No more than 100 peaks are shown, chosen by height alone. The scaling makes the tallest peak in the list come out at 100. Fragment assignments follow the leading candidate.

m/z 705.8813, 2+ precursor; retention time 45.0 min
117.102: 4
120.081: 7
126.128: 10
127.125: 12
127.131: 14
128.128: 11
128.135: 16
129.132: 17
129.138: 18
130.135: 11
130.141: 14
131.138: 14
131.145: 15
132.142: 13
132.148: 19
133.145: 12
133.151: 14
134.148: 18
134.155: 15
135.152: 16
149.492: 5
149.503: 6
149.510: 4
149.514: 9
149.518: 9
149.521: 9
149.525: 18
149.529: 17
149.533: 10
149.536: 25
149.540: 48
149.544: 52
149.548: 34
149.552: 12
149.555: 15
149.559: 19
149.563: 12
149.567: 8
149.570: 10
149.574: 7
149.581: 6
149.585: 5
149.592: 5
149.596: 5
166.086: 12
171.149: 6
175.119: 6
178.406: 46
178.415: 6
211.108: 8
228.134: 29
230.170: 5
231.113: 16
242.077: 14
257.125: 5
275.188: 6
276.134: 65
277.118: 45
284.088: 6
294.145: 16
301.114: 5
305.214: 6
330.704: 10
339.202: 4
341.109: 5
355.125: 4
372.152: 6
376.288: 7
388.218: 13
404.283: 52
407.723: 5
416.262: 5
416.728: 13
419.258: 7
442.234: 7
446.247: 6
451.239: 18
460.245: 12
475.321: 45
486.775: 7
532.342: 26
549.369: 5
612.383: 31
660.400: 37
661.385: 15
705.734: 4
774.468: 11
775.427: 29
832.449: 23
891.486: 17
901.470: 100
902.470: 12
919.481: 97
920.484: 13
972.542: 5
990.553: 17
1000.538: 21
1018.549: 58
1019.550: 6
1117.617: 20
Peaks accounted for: 166.09 (y1+ +F), 294.15 (y2+ +Q), 404.28 (b1+ +[TMTpro]-V), 475.32 (b2+ +A), 532.34 (b3+ +G), 660.40 (b4+ +Q), 775.43 (b5+ +D), 832.45 (b6+ +G), 919.48 (b7+ +S), 1018.55 (b8+ +V), 1117.62 (b9+ +V), 276.13 (y2-H2O+), 277.12 (y2-NH3+), 901.47 (b7-H2O+), 1000.54 (b8-H2O+), 376.29 (a1+), 891.49 (a7+), 990.55 (a8+), 228.13 (int(VQ)), 257.13 (int(AGQ)), 301.11 (int(GQD)), 372.15 (int(AGQD)), 120.08 (imm. F), 305.21 (cleaved tag), 126.13 (reporter ion), 127.13 (reporter ion), 127.13 (reporter ion), 128.13 (reporter ion), 128.14 (reporter ion), 129.13 (reporter ion), 129.14 (reporter ion), 130.14 (reporter ion), 130.14 (reporter ion), 131.14 (reporter ion), 131.15 (reporter ion), 132.14 (reporter ion), 132.15 (reporter ion), 133.15 (reporter ion), 133.15 (reporter ion), 134.15 (reporter ion), 134.16 (reporter ion), 135.15 (reporter ion), 902.47 (b7-H2O+ 13C), 920.48 (b7+ 13C), 1019.55 (b8+ 13C)
Candidates: {"[TMTpro]-VAGQDGSVVQF": "very high"}
PTMs: a TMTpro tag on the N-terminus | Molecular formula: C56[13C]7H100N14[15N]2O20 | Intensity explained: 61% | Cleavages seen: 10 of 10 | Measured neutral mass: 1409.748 Da | Termini: one end was not made by the enzyme | Residues the ladder does not order: none

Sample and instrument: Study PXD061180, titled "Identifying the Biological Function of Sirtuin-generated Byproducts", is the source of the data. Sample: Homo sapiens. The sample: strain: HCT116; material: cell lysate; extract: soluble fraction after 48-58 °C heat gradient; multiplexed treatments: water control, O-acetyl-ADP-ribose, ADP-ribose, nicotinamide, NAD, AMP (1 mM each). Proteins were subjected to digestion with trypsin. Tandem mass spectra were obtained on Orbitrap Fusion Lumos by means of HCD fragmentation.